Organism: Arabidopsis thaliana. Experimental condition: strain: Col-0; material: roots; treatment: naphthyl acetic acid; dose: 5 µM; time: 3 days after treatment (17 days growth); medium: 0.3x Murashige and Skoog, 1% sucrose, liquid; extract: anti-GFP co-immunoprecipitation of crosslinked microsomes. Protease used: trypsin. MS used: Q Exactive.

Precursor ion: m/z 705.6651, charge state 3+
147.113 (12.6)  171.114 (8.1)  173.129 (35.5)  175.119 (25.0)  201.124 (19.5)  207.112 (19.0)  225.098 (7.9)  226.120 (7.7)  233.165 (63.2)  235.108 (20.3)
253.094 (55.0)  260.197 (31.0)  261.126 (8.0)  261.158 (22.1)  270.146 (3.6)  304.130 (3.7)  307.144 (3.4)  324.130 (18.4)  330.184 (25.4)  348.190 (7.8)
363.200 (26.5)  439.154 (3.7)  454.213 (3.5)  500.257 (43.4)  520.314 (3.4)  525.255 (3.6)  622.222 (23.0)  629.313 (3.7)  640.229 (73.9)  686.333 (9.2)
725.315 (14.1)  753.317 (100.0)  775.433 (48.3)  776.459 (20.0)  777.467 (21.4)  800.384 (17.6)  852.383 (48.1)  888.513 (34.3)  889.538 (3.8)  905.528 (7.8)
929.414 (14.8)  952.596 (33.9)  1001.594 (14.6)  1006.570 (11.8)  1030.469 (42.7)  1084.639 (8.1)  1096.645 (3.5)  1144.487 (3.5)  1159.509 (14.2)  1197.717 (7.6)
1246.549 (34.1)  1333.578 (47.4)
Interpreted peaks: 175.119 [y1], 363.200 [y3], 500.257 [y4], 686.333 [y5], 800.384 [y6], 929.414 [y7], 1030.469 [y8], 1159.509 [y9], 1246.549 [y10], 1333.578 [y11], 261.158 [b2], 348.190 [b3], 330.184 [b3-H2O], 233.165 [a2]
Possible identities:
1. LFSLSSFSSETENWHSTR - 99%
PTMs: none
Theoretical neutral mass: 2113.9705 Da
Precursor error: +1.4 ppm
Probable co-eluting peptide: DHADSNIVIM[+15.9949]LIGNKTDLK, 3+, precursor 705.04. Ions: 147.113 [y1], 253.094 [b2], 260.197 [y2], 324.130 [b3], 439.154 [b4], 640.229 [b6], 753.317 [b7], 775.433 [y7], 852.383 [b8], 888.513 [y8], 1001.594 [y9]